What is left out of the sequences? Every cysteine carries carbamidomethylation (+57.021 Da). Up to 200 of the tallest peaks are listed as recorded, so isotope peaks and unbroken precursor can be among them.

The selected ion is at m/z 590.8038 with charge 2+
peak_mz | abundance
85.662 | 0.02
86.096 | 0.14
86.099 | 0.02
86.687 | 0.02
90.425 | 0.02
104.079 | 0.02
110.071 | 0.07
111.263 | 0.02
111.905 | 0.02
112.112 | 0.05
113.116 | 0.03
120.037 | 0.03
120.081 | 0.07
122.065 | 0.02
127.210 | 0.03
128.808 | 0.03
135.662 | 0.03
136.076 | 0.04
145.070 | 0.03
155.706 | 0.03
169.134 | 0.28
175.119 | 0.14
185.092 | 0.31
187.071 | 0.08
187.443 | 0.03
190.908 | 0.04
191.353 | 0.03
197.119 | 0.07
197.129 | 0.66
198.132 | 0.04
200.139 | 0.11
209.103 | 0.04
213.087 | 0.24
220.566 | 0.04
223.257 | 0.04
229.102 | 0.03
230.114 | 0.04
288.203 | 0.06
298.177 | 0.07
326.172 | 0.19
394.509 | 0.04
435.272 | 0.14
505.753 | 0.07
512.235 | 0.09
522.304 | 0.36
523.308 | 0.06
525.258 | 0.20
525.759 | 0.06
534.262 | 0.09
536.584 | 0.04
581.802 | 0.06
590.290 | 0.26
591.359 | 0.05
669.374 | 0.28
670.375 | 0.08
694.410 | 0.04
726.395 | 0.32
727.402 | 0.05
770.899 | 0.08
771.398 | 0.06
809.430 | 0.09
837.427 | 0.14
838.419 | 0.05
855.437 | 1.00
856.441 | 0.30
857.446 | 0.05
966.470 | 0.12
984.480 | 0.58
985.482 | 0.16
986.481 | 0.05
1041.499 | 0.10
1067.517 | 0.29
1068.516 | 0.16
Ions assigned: 175.119 = y1 | 288.203 = y2 | 435.272 = y3 | 522.304 = y4 | 669.374 = y5 | 726.395 = y6 | 855.437 = y7 | 984.480 = y8 | 1041.499 = y9 | 197.129 = b2 | 326.172 = b3 | 512.235 = b5 | 837.427 = y7-H2O | 966.470 = y8-H2O | 112.112 = a1 | 169.134 = a2 | 298.177 = a3 | 581.802 = prec-H2O++ | 187.071 = internal GE | 86.096 = imm. L/I | 120.081 = imm. F | 198.132 = b2 isotope | 523.308 = y4 isotope | 670.375 = y5 isotope | 727.402 = y6 isotope | 856.441 = y7 isotope | 857.446 = y7 2nd isotope | 985.482 = y8 isotope | 986.481 = y8 2nd isotope
First choice: [Delta:H(2)C(2)]-LGEEGFSFLR, probability 75%

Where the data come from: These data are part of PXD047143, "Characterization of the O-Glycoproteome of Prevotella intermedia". The sample comes from Prevotella intermedia ATCC 25611 = DSM 20706. Sample details: strain: ATCC 25611. The peptides result from digestion with trypsin. Source instrument: Orbitrap Fusion Lumos.